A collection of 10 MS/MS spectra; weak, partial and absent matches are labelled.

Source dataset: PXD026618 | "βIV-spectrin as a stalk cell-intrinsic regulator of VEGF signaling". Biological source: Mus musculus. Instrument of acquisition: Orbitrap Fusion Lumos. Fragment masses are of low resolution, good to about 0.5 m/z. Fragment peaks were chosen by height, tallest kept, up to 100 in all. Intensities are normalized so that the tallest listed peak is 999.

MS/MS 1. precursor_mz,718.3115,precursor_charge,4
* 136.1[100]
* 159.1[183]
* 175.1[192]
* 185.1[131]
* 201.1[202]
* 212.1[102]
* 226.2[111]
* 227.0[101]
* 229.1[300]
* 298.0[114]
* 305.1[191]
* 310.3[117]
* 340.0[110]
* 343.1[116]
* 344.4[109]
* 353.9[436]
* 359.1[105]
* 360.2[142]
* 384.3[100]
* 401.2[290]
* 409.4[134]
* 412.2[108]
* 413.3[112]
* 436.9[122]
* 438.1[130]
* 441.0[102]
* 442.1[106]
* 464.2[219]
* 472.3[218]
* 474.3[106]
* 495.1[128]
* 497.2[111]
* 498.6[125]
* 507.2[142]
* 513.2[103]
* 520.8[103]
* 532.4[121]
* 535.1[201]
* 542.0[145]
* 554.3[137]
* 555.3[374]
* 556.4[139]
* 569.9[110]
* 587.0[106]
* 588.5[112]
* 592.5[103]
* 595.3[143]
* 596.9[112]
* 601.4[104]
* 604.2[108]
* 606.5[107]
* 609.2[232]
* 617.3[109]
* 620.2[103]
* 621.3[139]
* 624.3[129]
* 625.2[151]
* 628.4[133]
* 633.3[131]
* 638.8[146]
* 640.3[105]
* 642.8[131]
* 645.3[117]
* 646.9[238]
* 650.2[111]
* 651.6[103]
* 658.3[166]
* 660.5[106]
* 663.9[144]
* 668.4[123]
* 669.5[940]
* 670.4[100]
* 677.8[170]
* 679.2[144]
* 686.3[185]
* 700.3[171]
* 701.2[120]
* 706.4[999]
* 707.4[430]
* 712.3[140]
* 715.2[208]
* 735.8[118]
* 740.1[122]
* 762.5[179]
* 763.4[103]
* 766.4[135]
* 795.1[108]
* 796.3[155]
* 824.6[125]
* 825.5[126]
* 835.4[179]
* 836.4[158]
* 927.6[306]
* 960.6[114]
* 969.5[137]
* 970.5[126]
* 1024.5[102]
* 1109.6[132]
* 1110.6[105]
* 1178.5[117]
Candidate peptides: {"VSNPDNHAPYS[Phospho]EGDEDDLEPHAIIR": "50%", "VS[Phospho]NPDNHAPYSEGDEDDLEPHAIIR": "25%", "VSNPDNHAPY[Phospho]SEGDEDDLEPHAIIR": "20%"}
Species: Mus musculus
Peak identities, assuming the first: 706.4 y6+ | 353.9 y6++ | 707.4 y6+ isotope | 401.2 y3+ | 609.2 y5+ or b6-H2O+ | 472.3 y4+ | 175.1 y1+ | 159.1 a2+ | 835.4 b8+ or y7+ | 969.5 b18-H3PO4++ or y17-H3PO4++ | 1178.5 y10+ | 513.2 b5+

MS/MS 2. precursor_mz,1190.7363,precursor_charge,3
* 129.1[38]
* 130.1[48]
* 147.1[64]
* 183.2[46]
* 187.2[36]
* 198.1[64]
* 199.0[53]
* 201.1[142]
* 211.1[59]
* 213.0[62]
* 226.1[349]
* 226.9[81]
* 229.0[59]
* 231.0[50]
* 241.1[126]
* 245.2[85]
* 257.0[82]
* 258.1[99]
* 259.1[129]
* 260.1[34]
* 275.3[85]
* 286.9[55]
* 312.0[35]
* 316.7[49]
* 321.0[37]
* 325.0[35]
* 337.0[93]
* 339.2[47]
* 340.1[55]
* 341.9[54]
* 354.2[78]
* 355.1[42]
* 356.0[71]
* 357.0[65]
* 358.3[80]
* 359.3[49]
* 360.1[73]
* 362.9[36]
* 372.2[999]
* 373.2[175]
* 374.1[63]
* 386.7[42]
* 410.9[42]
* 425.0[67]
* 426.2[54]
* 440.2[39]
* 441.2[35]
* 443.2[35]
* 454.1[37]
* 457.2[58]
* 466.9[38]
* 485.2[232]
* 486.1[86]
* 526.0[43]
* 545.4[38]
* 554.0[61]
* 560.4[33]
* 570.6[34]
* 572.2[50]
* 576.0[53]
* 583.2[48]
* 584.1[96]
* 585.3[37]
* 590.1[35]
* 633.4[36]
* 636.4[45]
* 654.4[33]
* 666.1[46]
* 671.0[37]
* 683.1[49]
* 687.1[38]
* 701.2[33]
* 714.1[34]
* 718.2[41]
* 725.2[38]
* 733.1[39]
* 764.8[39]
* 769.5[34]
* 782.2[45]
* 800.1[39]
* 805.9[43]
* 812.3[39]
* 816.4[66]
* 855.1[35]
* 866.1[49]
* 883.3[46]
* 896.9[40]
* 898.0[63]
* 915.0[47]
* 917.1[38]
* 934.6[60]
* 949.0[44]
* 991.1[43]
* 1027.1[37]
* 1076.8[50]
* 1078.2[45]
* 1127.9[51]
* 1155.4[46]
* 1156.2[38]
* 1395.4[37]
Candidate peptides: unknown

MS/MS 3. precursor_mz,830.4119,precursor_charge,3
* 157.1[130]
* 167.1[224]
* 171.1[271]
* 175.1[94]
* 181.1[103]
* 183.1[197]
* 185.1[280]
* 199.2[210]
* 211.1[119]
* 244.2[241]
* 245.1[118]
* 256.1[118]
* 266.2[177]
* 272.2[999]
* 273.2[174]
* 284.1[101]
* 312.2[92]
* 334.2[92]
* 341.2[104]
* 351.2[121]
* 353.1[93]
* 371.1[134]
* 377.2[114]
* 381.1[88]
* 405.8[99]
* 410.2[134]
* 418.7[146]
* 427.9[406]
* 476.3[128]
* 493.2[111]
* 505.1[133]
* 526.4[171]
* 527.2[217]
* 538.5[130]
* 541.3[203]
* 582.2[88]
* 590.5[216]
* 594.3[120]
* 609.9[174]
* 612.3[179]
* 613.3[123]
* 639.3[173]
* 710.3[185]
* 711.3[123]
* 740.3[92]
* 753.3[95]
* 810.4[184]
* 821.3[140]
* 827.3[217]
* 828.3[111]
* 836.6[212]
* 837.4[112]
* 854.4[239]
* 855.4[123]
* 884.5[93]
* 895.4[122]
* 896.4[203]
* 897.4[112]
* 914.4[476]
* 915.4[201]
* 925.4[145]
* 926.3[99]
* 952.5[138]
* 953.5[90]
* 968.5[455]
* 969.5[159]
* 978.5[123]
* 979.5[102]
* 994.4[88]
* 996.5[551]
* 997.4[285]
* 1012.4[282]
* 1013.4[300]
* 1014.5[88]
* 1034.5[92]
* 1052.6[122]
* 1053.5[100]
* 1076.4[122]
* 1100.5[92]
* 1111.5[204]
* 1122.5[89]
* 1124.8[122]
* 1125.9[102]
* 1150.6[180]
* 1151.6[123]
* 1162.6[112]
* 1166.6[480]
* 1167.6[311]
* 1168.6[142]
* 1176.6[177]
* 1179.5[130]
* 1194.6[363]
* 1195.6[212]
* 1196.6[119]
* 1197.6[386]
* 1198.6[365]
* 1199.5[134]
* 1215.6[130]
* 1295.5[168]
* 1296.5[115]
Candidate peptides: {"AAPPRPGTFTPTPSVSSQALSS[Phospho]PR": "98%"}
Mods: phosphorylation on S22 | Explained intensity: 42% | Backbone bonds with an ion: 11 of 23 | Species: Mus musculus
Peak identities: 272.2 y2+ | 996.5 b10+ | 914.4 y9-H3PO4+ | 968.5 a10+ | 1197.6 y12-H3PO4+ | 1194.6 b12+ | 1013.4 y10-H3PO4+ | 997.4 b10+ isotope | 1012.4 y9+ | 827.3 y8-H3PO4+ | 1195.6 b12+ isotope | 1111.5 y10+ | 541.3 y5-H3PO4+ | 915.4 y9-H3PO4+ isotope | 710.3 y6+ | 612.3 y6-H3PO4+ | 1176.6 b12-H2O+ | 639.3 y5+ | 1295.5 y12+ | 925.4 y8+ | 157.1 y1-H2O+ | 978.5 b10-H2O+ | 895.4 b9+ | 1296.5 y12+ isotope | 493.2 b5+ | 828.3 y8-H3PO4+ isotope | 341.2 y3-H3PO4+ | 926.3 y8+ isotope | 175.1 y1+ | 1100.5 y11-H3PO4+ or b22-H2O++ | 740.3 y7-H3PO4+ | 994.4 y9-H2O+ | 1014.5 y10-H3PO4+ isotope

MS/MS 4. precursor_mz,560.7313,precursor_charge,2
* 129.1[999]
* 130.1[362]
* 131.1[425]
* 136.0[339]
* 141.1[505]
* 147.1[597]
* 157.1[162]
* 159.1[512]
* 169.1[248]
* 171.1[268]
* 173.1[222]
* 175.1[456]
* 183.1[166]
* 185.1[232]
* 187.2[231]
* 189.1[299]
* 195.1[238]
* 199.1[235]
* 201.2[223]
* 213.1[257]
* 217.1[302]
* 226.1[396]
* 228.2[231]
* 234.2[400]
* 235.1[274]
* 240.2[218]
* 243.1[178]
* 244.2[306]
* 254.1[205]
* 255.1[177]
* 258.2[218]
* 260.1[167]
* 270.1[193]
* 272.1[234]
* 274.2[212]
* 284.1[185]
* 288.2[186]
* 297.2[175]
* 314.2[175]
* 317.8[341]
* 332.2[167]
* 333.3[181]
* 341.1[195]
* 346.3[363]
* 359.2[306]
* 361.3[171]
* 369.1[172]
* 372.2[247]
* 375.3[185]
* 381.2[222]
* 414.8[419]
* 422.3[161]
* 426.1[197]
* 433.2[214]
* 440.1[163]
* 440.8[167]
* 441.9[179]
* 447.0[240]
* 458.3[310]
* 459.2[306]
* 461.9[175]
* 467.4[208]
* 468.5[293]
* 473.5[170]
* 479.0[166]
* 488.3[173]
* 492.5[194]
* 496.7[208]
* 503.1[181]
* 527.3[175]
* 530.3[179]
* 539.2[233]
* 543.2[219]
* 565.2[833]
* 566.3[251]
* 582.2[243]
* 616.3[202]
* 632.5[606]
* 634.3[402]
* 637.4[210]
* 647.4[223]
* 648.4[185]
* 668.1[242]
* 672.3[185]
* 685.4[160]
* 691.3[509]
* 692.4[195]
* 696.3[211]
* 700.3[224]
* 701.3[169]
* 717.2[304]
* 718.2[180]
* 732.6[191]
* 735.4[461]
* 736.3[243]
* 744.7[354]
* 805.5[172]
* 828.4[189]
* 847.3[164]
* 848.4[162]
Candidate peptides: {"ASETS[Phospho]PSFSK": "95%"}
Mods: phosphorylation on S5 | Explained intensity: 26% | Backbone bonds with an ion: 6 of 9 | Species: Mus musculus
Peak identities: 129.1 y1-H2O+ | 565.2 y5+ | 147.1 y1+ | 159.1 b2+ | 141.1 b2-H2O+ | 735.4 y7-H3PO4+ | 131.1 a2+ | 634.3 y6-H3PO4+ | 234.2 y2+ | 317.8 y6-H3PO4++ | 566.3 y5+ isotope | 736.3 y7-H3PO4+ isotope | 381.2 y3+ | 270.1 b3-H2O+ | 288.2 b3+ | 361.3 a4+ | 260.1 a3+

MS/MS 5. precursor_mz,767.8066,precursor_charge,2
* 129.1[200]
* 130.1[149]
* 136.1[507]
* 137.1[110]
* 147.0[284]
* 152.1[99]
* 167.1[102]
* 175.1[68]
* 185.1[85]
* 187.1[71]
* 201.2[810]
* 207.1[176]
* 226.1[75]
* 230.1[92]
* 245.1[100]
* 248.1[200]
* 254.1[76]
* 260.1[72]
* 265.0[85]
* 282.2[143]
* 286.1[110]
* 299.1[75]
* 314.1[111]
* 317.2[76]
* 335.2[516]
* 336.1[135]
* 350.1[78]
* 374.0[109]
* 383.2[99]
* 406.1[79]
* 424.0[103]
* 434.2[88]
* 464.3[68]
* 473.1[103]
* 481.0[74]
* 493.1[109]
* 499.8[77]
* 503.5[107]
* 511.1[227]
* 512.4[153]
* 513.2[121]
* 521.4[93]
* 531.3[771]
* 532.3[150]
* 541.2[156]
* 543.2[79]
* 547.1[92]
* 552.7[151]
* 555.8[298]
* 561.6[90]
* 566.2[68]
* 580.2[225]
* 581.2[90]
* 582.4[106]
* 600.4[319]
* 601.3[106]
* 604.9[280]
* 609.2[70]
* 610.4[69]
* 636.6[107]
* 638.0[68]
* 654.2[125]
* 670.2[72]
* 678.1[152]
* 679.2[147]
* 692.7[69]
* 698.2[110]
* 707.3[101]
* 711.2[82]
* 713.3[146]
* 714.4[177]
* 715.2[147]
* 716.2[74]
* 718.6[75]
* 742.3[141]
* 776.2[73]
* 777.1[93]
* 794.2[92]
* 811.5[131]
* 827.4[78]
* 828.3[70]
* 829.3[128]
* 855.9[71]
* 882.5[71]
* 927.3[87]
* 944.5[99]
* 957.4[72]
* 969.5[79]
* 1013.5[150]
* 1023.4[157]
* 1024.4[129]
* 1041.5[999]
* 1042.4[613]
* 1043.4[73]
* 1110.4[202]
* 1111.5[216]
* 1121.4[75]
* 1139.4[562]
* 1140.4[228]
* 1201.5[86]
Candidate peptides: {"DIPS[Phospho]DTQS[Phospho]PVSTK": "95%"}
Mods: phosphorylation on S4 and phosphorylation on S8 | Explained intensity: 34% | Backbone bonds with an ion: 8 of 12 | Species: Mus musculus
Peak identities: 201.2 a2+ | 531.3 y5+ | 1042.4 y9+ | 335.2 y3+ | 600.4 y6-H3PO4+ | 147.0 y1+ | 580.2 a5+ | 1111.5 y10-H3PO4+ | 129.1 y1-H2O+ | 248.1 y2+ | 532.3 y5+ isotope | 829.3 y8-H3PO4+ | 698.2 y6+ | 493.1 b4+ | 601.3 y6-H3PO4+ isotope | 944.5 y9-H3PO4+ | 230.1 y2-H2O+ | 434.2 y4+ | 927.3 y8+ | 317.2 y3-H2O+ | 1043.4 y9+ isotope | 464.3 y8++

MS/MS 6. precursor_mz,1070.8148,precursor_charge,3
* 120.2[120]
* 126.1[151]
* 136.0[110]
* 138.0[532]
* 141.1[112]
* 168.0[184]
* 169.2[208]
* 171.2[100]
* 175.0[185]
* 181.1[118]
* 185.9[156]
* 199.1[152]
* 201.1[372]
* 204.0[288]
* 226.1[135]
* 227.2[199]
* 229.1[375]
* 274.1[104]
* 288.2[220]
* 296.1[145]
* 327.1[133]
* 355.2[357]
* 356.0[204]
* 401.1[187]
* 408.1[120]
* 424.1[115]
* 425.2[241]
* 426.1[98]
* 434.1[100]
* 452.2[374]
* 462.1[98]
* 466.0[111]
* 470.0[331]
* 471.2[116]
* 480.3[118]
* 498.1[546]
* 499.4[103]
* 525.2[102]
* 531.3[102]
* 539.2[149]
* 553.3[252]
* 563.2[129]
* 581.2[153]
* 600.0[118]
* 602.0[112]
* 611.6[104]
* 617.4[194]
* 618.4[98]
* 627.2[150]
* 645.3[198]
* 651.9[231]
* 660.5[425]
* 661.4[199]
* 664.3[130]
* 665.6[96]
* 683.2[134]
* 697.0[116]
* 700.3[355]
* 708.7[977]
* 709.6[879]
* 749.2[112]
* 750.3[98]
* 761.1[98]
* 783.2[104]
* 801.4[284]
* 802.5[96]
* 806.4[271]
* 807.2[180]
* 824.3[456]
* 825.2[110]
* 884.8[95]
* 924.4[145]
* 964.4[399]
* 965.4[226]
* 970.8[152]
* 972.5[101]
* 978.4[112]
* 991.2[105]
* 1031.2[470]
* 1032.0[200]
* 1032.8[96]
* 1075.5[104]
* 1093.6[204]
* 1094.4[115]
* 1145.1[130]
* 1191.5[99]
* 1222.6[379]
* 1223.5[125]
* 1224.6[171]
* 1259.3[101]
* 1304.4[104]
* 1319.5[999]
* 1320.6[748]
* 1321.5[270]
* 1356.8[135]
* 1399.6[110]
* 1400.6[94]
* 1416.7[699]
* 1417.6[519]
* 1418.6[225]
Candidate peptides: no reliable match

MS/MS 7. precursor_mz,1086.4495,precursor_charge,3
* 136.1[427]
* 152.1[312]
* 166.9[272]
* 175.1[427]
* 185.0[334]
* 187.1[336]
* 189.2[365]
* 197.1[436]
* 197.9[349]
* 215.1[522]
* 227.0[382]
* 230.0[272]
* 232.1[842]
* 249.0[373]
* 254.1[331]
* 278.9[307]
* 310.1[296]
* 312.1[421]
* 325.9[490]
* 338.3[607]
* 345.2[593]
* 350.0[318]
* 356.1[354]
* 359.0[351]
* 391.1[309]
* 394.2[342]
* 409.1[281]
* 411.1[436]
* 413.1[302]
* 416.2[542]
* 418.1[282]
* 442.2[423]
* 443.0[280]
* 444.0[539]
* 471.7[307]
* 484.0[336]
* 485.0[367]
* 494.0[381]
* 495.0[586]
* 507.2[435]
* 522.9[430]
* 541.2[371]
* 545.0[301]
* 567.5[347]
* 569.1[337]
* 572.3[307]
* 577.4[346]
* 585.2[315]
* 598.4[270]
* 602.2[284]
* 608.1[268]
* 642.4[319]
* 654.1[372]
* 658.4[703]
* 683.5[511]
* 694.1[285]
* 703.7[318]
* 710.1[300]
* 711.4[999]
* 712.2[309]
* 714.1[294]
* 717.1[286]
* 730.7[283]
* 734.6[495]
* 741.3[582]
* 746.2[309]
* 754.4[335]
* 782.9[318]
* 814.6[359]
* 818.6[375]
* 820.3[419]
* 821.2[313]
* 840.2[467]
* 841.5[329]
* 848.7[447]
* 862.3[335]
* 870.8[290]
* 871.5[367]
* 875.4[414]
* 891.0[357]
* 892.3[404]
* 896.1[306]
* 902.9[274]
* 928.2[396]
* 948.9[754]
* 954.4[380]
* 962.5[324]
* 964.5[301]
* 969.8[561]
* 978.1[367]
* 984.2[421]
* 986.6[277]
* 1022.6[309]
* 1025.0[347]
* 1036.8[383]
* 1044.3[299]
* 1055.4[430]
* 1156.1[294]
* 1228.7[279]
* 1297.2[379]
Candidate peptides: {"T[Phospho]IGENDEVPVEPESDS[Phospho]GDEEEEGPIVLGR": "65%", "T[Phospho]IGENDEVPVEPES[Phospho]DSGDEEEEGPIVLGR": "30%"}
Species: Mus musculus
Peak identities, assuming the first: 711.4 y7+ | 232.1 y2+ | 345.2 y3+ | 741.3 b7-H3PO4+ | 840.2 y8+ or b8-H3PO4+ | 175.1 y1+ | 712.2 y7+ isotope | 710.1 b6+

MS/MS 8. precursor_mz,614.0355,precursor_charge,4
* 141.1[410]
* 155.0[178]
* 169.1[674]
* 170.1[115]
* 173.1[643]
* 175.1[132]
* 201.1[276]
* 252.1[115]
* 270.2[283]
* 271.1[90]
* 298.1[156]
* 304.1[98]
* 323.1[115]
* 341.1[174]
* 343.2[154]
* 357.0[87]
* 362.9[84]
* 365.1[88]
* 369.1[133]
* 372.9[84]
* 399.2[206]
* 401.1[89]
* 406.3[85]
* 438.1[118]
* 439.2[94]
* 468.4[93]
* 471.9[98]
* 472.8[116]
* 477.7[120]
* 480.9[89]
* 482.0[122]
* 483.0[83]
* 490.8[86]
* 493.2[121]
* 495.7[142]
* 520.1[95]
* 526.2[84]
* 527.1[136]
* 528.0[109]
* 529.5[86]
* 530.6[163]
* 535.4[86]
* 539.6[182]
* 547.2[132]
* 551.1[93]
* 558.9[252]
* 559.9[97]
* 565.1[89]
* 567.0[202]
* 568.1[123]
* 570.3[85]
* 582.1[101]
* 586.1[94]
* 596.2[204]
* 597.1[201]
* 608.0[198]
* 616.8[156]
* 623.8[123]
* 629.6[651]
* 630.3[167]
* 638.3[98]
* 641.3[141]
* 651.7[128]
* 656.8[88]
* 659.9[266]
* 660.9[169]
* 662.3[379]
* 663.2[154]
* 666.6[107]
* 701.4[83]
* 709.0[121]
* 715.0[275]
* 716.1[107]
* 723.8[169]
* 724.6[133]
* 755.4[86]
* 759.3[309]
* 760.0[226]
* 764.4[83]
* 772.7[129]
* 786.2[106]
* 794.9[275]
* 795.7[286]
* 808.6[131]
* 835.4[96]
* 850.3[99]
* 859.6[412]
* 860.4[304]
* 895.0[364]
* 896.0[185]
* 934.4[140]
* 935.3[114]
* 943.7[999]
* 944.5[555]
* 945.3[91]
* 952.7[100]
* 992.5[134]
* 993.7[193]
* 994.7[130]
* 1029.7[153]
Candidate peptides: {"AEPATPAEAAQSDRHS[Phospho]LLEHSR": "98%"}
Mods: phosphorylation on S16 | Explained intensity: 32% | Backbone bonds with an ion: 11 of 21 | Species: Mus musculus
Peak identities: 943.7 y17-H3PO4++ or y16++ | 629.6 y16+++ or y17-H3PO4+++ | 173.1 a2+ | 859.6 y15-H3PO4++ | 662.3 y17+++ | 895.0 y16-H3PO4++ | 759.3 y13-H3PO4++ | 270.2 a3+ | 201.1 b2+ | 399.2 y3+ | 298.1 b3+ | 641.3 y5+ | 992.5 y17++ | 369.1 b4+ | 175.1 y1+ | 808.6 y13++ | 709.0 y11++ | 850.3 b16++ | 638.3 b7+

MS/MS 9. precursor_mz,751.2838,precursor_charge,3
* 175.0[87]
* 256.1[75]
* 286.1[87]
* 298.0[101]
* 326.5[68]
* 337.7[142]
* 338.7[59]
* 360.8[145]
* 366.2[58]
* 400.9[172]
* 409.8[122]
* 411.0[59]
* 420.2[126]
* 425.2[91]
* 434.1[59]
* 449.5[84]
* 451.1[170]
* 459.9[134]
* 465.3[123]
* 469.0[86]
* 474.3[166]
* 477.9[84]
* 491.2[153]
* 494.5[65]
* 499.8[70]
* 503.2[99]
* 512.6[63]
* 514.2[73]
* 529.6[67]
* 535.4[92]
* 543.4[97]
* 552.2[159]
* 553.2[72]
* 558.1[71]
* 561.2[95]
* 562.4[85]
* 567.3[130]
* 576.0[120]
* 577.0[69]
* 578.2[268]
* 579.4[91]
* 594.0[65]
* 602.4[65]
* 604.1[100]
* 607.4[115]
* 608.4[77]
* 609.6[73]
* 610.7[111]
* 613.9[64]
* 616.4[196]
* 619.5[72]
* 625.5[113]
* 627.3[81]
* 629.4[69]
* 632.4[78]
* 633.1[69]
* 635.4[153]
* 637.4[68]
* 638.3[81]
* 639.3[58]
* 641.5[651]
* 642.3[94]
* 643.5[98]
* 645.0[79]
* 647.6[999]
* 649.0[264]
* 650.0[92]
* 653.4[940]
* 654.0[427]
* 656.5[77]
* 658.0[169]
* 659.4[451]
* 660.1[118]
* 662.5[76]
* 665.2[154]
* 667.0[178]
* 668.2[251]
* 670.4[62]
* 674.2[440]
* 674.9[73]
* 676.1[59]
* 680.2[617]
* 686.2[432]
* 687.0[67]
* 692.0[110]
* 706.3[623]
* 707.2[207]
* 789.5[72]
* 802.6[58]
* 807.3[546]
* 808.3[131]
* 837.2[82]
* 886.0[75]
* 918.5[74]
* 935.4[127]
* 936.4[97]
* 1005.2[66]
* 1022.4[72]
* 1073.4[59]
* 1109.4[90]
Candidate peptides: {"ERSRTGS[Phospho]ES[Phospho]S[Phospho]QTGASATSGR": "20%", "ERS[Phospho]RTGSES[Phospho]S[Phospho]QTGASATSGR": "15%", "ERS[Phospho]RTGS[Phospho]ES[Phospho]SQTGASATSGR": "15%", "ERS[Phospho]RTGS[Phospho]ESS[Phospho]QTGASATSGR": "10%"}
Peak identities, assuming the first: 641.5 b18-H3PO4+++ | 706.3 y8+ | 807.3 y9+ | 659.4 b10++ | 674.2 b11-H3PO4++ or b18+++ | 578.2 y6+ | 707.2 y8+ isotope | 552.2 y11++ | 491.2 y5+ | 635.4 y12++ | 808.3 y9+ isotope | 935.4 y10+ | 420.2 y4+ | 936.4 y10+ isotope | 561.2 y6-NH3+ | 579.4 y6+ isotope | 286.1 b2+ | 175.0 y1+

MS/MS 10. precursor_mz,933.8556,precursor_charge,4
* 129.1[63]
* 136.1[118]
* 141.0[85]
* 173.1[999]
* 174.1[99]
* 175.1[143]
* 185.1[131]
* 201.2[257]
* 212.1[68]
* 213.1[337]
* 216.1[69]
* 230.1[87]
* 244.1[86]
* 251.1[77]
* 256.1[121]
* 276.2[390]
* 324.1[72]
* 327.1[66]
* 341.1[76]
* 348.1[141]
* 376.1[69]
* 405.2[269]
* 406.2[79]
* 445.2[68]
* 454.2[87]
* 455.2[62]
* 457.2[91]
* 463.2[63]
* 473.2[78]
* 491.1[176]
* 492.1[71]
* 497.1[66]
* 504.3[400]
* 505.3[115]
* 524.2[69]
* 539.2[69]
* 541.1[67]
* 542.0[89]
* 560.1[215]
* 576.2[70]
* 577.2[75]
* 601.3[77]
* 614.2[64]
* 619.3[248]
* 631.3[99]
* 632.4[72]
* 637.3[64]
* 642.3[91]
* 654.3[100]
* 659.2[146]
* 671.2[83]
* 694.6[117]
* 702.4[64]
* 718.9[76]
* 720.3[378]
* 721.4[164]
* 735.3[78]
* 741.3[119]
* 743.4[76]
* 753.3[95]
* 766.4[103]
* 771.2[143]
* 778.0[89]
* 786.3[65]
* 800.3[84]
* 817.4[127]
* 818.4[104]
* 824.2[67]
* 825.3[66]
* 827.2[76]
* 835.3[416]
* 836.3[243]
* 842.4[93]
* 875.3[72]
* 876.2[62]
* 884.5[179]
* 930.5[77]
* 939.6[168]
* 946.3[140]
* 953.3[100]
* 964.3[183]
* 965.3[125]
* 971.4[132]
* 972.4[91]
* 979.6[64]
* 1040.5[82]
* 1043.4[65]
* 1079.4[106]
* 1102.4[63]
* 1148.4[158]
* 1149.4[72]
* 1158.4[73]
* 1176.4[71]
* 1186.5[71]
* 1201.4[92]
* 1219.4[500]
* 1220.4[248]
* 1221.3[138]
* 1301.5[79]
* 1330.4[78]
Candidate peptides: none found